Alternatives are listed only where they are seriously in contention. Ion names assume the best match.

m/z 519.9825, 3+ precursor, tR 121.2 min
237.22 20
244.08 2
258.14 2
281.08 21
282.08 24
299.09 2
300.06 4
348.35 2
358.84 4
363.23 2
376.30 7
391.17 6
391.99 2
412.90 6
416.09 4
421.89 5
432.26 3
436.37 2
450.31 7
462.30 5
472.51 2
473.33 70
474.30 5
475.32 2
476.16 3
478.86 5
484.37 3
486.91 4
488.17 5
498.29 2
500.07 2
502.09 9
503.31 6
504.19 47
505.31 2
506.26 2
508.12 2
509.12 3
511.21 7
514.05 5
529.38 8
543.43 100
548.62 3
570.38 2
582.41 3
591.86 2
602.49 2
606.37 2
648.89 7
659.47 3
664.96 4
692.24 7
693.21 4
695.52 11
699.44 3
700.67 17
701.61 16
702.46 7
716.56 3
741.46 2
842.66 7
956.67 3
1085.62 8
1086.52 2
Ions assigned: [(376.30, "y1 +K[TMT6plex]"), (473.33, "y2 +P"), (237.22, "y2^2"), (602.49, "y3 +E"), (659.47, "y4 +G"), (716.56, "y5 +G"), (432.26, "y6^2 +F"), (582.41, "b6"), (695.52, "b7 +L"), (348.35, "b7^2"), (842.66, "b8 +F"), (421.89, "b8^2"), (450.31, "b9^2 +G"), (956.67, "b10 +G"), (478.86, "b10^2"), (1085.62, "b11 +E"), (543.43, "b11^2"), (591.86, "b12^2 +P"), (699.44, "y5-17"), (474.30, "y2 isotope"), (1086.52, "b11 isotope")]
Assignment: RGLALALFGGEPK[TMT6plex] (prob. 99%)
Modified residues: a TMT 6/10/11-plex tag on K13
Formula: C69[13C]4H121N18[15N]O18
Mass error: +1.0 ppm
Intensity explained: 50%
Taxon: Homo sapiens
Precursor neutral mass: 1556.926 Da
Stretches of unproven order: R1-A6

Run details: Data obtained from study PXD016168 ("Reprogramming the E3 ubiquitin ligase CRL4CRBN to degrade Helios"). The sample originates from Homo sapiens. Recorded for this sample: run type: fraction series; strain: Jurkat; material: cells; health: T-cell acute lymphoblastic leukemia cell line; time: 4 hours; tmt channels: vehicle (DMSO) x3, ALV1 1 µM, ALV2 1 µM; fraction: 22. Proteins were digested with trypsin. Spectra were acquired by CID fragmentation; the instrument was Orbitrap Fusion Lumos. The fragment scans are low resolution (about ±0.5 m/z).